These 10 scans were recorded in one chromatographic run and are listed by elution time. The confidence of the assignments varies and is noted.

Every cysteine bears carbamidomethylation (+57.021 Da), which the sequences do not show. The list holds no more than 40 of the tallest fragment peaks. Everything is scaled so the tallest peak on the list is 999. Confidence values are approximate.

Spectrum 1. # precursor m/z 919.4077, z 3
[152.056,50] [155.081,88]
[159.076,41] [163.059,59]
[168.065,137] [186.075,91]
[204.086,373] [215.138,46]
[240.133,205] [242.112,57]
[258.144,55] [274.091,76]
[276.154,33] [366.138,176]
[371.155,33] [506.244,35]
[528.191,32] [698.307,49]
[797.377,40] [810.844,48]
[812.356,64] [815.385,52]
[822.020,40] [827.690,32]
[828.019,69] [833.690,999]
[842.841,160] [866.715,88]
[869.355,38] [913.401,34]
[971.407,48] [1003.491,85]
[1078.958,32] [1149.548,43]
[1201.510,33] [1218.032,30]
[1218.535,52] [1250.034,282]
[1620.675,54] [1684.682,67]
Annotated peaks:
- 276.154: y2+
- 506.244: y4+
- 869.355: y7+
- 1684.682: y15+
- 842.841: y15++
- 971.407: y18++
- 1078.958: y20++
- 1201.510: y23++
- 1250.034: y24++
- 833.690: y24+++
- 866.715: y25+++
- 159.076: b2+
- 258.144: b3+
- 815.385: b9+
- 1620.675: y15-CH4SO+
- 810.844: y15-CH4SO++
- 1218.032: y24-CH4SO++
- 240.133: b3-H2O+
- 797.377: b9-H2O+
- 913.401: precursor-H2O+++
- 242.112: internal-PGS
- 371.155: internal-PGSE
- 1218.535: y24-CH4SO++ 13C
Sequences that fit: {"ASVPGSTNTGTVPGSEKDSDSM[+15.9949]ETEEK": 0.70, "ASVPGSTNTGTVP[+15.9949]GSEKDSDSMETEEK": 0.20}
Localization is not certain.

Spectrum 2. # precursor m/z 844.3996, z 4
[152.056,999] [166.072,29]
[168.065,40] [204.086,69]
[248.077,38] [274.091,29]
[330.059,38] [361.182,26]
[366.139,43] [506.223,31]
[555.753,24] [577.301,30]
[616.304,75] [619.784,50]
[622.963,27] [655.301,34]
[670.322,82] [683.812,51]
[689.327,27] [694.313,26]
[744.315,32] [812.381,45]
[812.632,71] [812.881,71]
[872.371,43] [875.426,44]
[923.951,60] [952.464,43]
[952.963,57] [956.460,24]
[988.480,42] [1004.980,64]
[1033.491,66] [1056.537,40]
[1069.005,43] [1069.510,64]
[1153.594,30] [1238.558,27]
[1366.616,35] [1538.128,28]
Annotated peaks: -
Sequences that fit: no reliable match

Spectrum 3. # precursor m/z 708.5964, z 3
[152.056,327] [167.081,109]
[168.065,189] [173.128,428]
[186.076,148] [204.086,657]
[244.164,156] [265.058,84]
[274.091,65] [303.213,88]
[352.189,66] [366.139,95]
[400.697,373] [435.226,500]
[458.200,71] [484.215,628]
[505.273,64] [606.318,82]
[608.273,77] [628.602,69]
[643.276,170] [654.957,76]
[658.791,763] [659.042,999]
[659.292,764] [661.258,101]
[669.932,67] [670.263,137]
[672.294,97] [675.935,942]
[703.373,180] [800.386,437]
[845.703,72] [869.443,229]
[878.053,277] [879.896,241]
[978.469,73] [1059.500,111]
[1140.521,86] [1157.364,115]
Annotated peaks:
- 303.213: y2+
- 505.273: y4+
- 606.318: y5+
- 703.373: y6+
- 352.189: y6++
- 484.215: y8++
- 1157.364: b9+
- 869.443: y8-H3PO4+
- 435.226: y8-H3PO4++
- 675.935: precursor-H3PO4+++
Sequences that fit: {"TS[+79.9663]SKES[+79.9663]S[+79.9663]PIPS[+79.9663]PTSDRK": 0.20, "T[+79.9663]SSKES[+79.9663]S[+79.9663]PIPS[+79.9663]PTSDRK": 0.15, "TSS[+79.9663]KES[+79.9663]S[+79.9663]PIPS[+79.9663]PTSDRK": 0.15, "TS[+79.9663]S[+79.9663]KESS[+79.9663]PIPS[+79.9663]PTSDRK": 0.10, "anything else": 0.40}
Localization is not certain.

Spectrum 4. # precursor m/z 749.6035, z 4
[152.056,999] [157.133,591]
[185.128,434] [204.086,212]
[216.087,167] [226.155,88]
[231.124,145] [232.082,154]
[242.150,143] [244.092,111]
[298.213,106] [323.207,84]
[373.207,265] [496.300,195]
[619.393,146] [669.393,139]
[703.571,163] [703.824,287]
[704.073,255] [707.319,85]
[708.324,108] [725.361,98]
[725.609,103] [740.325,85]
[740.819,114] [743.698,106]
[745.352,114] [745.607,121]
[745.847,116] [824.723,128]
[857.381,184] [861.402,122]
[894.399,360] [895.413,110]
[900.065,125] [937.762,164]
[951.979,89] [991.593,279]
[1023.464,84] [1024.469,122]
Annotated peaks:
- 373.207: y3+
- 669.393: y6+
- 991.593: y9+
- 496.300: y9++
- 857.381: y21+++
- 900.065: y22+++
- 937.762: y23+++
- 703.571: y23++++
- 185.128: b2+
- 298.213: b3+
- 242.150: y4-H2O++
- 157.133: a2+
- 745.352: precursor-NH3++++
- 323.207: internal-PPK
- 619.393: internal-PPKPAK
- 703.824: y23++++ 13C
- 704.073: y23++++ 13C2
- 745.607: precursor-NH3++++ 13C
Sequences that fit: {"ALIQDQS[+79.9663]EEEEEEEKHPPKPAKPEK": 0.90}
Theoretical neutral mass: 2994.3859 Da
Matched intensity: 51%
Bonds covered: 6 of 24
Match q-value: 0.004

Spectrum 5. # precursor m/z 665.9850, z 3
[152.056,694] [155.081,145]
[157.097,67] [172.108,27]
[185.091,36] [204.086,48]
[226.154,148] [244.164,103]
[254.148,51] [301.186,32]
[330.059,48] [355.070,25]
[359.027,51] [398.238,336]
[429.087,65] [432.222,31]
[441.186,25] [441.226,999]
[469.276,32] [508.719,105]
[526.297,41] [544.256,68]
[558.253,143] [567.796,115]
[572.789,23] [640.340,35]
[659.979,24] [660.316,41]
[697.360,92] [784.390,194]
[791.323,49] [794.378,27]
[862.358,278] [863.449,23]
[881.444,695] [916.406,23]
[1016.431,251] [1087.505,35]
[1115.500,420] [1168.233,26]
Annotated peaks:
- 244.164: y2+
- 301.186: y3+
- 398.238: y4+
- 469.276: y5+
- 526.297: y6+
- 640.340: y7+
- 697.360: y8+
- 784.390: y9+
- 881.444: y10+
- 441.226: y10++
- 567.796: y13++
- 791.323: b7+
- 862.358: b8+
- 1016.431: b10+
- 508.719: b10++
- 1115.500: b11+
- 558.253: b11++
- 226.154: y2-H2O+
- 432.222: y10-H2O++
- 916.406: b20-H2O++
- 1087.505: a11+
- 659.979: precursor-H2O+++
- 155.081: internal-PG
- 157.097: internal-GV
- 185.091: internal-PS
- 254.148: internal-PGV
- 660.316: precursor-H2O+++ 13C
Sequences that fit: {"KMEEESGAPGVPSGNGAPGPK": 0.99}
Theoretical neutral mass: 1994.9368 Da
Matched intensity: 80%
Bonds covered: 12 of 20
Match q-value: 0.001

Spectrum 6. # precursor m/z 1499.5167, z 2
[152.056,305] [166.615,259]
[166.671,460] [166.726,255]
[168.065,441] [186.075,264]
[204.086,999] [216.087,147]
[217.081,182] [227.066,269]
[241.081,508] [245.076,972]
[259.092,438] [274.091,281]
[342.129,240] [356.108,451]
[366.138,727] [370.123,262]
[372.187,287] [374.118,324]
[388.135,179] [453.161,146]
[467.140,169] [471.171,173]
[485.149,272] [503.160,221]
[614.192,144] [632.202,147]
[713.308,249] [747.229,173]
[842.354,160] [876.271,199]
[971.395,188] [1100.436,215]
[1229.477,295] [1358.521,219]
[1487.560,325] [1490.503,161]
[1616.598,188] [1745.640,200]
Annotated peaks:
- 372.187: b3+
- 713.308: b6+
- 842.354: b7+
- 971.395: b8+
- 1100.436: b9+
- 1229.477: b10+
- 1358.521: b11+
- 1487.560: b12+
- 1616.598: b13+
- 1745.640: b14+
- 245.076: y2-H2O+
- 747.229: y6-H2O+
- 876.271: y7-H2O+
- 1490.503: precursor-H2O++
- 342.129: internal-PED
- 356.108: internal-EDE-H2O
- 370.123: internal-EEE-H2O
- 374.118: internal-EDE
- 388.135: internal-EEE
- 471.171: internal-EPED
- 503.160: internal-EDEE
Sequences that fit: {"KNEPEDEEEEEEEEDEDEEEEDED": 0.90}
Theoretical neutral mass: 2997.0174 Da
Matched intensity: 47%
Bonds covered: 10 of 23
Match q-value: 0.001

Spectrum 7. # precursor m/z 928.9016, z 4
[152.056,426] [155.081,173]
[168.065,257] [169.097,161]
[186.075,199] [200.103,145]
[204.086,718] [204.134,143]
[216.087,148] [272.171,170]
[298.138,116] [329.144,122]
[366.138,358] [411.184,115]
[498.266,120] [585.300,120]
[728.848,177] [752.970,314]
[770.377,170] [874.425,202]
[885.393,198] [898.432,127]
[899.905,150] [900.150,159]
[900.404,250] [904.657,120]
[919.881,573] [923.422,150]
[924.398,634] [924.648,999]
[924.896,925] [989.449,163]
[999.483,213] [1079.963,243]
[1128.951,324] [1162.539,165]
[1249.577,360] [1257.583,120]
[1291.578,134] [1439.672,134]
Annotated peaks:
- 1128.951: y21++
- 752.970: y21+++
- 200.103: b2+
- 329.144: b3+
- 728.848: b13++
- 1257.583: b23++
- 885.393: y9-H3PO4+
- 1079.963: y21-H3PO4++
- 411.184: b4-NH3+
- 1439.672: b13-NH3+
- 924.398: precursor-H2O++++
- 924.648: precursor-NH3++++
- 298.138: internal-PAE
- 924.896: precursor-NH3++++ 13C
Sequences that fit: {"QAEVANQETKEDLPAEN[+0.9840]GETKTEESPAS[+79.9663]DEAGEK": 0.40, "anything else": 0.60}

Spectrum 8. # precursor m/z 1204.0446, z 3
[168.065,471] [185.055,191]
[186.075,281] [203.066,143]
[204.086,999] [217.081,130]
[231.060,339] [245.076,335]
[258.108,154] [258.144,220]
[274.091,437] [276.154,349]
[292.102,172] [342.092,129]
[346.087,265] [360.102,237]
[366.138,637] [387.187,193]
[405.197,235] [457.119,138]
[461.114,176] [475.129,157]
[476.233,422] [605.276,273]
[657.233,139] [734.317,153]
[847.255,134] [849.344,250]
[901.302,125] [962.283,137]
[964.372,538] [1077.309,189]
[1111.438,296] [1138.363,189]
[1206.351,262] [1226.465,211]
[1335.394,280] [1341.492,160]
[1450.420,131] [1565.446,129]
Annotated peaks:
- 276.154: y2+
- 405.197: y3+
- 476.233: y4+
- 605.276: y5+
- 734.317: y6+
- 849.344: y7+
- 964.372: y8+
- 1111.438: y9+
- 1226.465: y10+
- 1341.492: y11+
- 901.302: y15++
- 1138.363: y19++
- 258.108: b3+
- 847.255: b8+
- 962.283: b9+
- 1077.309: b10+
- 1206.351: b11+
- 1335.394: b12+
- 1450.420: b13+
- 1565.446: b14+
- 258.144: y2-H2O+
- 387.187: y3-H2O+
- 203.066: internal-DD-CO
- 217.081: internal-DE-CO
- 231.060: internal-DD
- 245.076: internal-DE
- 342.092: internal-DED-H2O
- 346.087: internal-DDD
- 360.102: internal-DED
- 461.114: internal-DDDD
- 475.129: internal-DEDD
Sequences that fit: {"AADEDDDDDDEEDDDEDDDDDDFDDEEAEEK": 0.99}
Theoretical neutral mass: 3609.1110 Da
Matched intensity: 67%
Bonds covered: 19 of 30
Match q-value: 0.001

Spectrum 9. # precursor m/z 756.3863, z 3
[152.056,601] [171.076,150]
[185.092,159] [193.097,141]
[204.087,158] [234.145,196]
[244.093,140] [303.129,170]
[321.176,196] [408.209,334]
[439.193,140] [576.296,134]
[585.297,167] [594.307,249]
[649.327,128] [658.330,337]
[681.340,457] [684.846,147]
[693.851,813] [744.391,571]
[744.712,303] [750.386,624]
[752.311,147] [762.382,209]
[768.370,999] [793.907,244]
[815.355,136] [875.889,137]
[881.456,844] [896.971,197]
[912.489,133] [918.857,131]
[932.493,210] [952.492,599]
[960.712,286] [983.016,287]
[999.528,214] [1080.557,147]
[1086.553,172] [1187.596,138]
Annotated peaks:
- 234.145: y2+
- 321.176: y3+
- 408.209: y4+
- 594.307: y6+
- 681.340: y7+
- 768.370: y8+
- 881.456: y9+
- 952.492: y10+
- 1080.557: y11+
- 762.382: y16++
- 896.971: y18++
- 932.493: y19++
- 983.016: y20++
- 303.129: b4+
- 744.391: b8+
- 999.528: b11+
- 1086.553: b12+
- 1187.596: b13+
- 658.330: b14++
- 693.851: b15++
- 750.386: b16++
- 793.907: b17++
- 576.296: y6-H2O+
- 585.297: b13-H2O++
- 649.327: b14-H2O++
- 684.846: b15-H2O++
- 185.092: internal-PS
Sequences that fit: {"SGGTTALRPSASTQALSSSVSSSK": 0.99}
Theoretical neutral mass: 2266.1401 Da
Matched intensity: 77%
Bonds covered: 15 of 23
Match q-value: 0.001

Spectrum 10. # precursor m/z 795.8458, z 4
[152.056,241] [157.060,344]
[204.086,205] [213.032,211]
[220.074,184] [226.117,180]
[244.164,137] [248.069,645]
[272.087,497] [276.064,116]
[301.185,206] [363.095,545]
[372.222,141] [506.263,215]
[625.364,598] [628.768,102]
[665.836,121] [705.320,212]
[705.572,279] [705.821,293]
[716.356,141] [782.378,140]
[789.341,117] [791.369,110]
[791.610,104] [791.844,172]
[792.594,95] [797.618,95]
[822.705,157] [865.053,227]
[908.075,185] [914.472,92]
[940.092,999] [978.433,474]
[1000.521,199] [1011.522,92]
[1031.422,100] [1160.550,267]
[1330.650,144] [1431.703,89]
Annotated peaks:
- 244.164: y2+
- 301.185: y3+
- 372.222: y4+
- 625.364: y7+
- 1000.521: y10+
- 1160.550: y11+
- 1330.650: y13+
- 665.836: y13++
- 1431.703: y14+
- 716.356: y14++
- 789.341: y21+++
- 865.053: y24+++
- 940.092: y26+++
- 705.320: y26++++
- 978.433: y27+++
- 248.069: b2+
- 363.095: b3+
- 220.074: a2+
- 226.117: internal-PQ
- 276.064: internal-CD
- 705.572: y26++++ 13C
- 705.821: y26++++ 13C2
Sequences that fit: {"SCDPQGAVRDDCEQMTGLCSCKPGVAGPK": 0.90}
Theoretical neutral mass: 3179.3563 Da
Matched intensity: 67%
Bonds covered: 12 of 28
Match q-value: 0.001

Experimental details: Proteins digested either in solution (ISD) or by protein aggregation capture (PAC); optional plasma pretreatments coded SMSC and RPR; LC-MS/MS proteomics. Proteolysis: trypsin. Fragmentation | HCD.